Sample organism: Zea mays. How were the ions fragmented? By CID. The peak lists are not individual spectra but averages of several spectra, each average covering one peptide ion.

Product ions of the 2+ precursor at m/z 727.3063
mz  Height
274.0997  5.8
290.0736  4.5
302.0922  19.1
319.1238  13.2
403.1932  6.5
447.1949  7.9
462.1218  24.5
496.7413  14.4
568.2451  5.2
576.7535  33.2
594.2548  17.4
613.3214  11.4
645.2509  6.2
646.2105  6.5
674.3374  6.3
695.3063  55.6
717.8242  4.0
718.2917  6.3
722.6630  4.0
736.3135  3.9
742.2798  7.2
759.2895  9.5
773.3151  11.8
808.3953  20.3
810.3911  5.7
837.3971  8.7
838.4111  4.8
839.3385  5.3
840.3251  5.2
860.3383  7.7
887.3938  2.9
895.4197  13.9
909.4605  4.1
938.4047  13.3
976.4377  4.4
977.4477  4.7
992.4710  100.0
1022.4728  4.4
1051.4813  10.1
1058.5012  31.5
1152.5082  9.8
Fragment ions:
  447.1949 y3
  594.2548 y4
  695.3063 y5
  808.3953 y6
  895.4197 y7
  992.4710 y8
  496.7413 y8^2
  1152.5082 y9
  576.7535 y9^2
  302.0922 b3
  462.1218 b4
  646.2105 b6
  759.2895 b7
  860.3383 b8
  568.2451 y9-NH3^2
  274.0997 a3
  718.2917 prec-H2O^2
  290.0736 internal EC[Carbamidomethyl]
  674.3374 internal PSITFQ
Suggested sequence: DGEC[Carbamidomethyl]PSITFQYH
Match probability: 99%
Modifications: carbamidomethylation on C4; Formula: C63H88N16O22S